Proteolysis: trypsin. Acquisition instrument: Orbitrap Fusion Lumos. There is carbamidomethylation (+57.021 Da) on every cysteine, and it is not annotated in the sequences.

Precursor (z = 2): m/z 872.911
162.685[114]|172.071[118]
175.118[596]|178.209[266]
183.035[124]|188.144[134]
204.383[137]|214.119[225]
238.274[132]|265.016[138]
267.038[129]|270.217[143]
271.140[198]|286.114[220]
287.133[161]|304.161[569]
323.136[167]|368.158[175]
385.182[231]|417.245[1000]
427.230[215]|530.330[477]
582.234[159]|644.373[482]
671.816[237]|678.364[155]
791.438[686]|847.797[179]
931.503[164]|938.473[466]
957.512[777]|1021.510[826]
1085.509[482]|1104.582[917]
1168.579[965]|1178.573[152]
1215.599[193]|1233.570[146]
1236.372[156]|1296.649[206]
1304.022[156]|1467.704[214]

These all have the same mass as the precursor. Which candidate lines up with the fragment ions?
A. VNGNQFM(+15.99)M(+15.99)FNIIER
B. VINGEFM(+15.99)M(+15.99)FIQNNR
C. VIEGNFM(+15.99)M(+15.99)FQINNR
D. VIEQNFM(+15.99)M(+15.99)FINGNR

A, i.e. VNGNQFM(+15.99)M(+15.99)FNIIER.

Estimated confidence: 0.99
Ion assignments: internal NG at 172.07, y1 at 175.12, b2 at 214.12, b3 at 271.14, internal NGN at 286.11, y2-NH3 at 287.13, y2 at 304.16, b4-NH3 at 368.16, b4 at 385.18, y3 at 417.25, y4 at 530.33, y5 at 644.37, y10-H2O++ at 671.82, y6 at 791.44, y7 at 938.47, y8-CH4SO at 1021.51, y8 at 1085.51, y9-CH4SO at 1168.58, y12-CH4SO at 1467.70